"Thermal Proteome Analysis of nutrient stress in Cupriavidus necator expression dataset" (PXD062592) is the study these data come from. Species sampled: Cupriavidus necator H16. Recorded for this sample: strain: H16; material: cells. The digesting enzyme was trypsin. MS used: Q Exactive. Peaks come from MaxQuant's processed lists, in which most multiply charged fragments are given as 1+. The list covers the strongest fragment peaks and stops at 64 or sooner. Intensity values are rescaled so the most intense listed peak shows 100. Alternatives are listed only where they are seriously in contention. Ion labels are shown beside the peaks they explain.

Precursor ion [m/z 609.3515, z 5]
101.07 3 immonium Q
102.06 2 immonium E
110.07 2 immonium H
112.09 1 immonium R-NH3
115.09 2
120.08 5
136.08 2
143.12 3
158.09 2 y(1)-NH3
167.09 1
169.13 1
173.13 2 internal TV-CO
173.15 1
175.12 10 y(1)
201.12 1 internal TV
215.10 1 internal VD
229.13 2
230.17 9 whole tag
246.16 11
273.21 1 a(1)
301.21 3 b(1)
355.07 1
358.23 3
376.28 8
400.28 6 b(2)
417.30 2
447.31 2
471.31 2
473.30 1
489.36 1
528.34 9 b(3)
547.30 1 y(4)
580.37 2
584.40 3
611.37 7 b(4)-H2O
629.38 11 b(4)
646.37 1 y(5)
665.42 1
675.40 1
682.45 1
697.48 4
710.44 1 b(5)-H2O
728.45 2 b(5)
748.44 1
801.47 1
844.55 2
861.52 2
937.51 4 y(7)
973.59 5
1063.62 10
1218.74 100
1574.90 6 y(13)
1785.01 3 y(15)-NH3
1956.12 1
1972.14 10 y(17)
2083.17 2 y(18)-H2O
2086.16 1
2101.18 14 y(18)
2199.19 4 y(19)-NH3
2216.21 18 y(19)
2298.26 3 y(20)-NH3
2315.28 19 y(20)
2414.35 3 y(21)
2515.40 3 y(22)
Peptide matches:
* [TMT6plex]-AVQTVVDEGLARPTLIGRPH[Carbamidomethyl]VIQMR | likely